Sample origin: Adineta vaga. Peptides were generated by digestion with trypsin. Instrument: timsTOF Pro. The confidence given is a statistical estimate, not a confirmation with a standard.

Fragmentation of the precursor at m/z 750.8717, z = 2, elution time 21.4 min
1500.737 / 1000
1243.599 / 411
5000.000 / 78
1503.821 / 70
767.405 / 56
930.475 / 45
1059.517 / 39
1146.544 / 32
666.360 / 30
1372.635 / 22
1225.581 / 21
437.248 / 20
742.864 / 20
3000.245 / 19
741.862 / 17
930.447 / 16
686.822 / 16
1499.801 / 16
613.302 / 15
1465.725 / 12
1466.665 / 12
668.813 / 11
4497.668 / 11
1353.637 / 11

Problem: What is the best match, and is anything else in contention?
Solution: KEPSEYTQTVYR
How sure: very high

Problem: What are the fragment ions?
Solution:
y3 437.248
y5 666.360
y6 767.405
y7 930.475
y8 1059.517
y9 1146.544
y10 1243.599
y11 1372.635
y11++ 686.822
y10-H2O 1225.581
y10-H2O++ 613.302
precursor-H2O++ 741.862
precursor 1500.737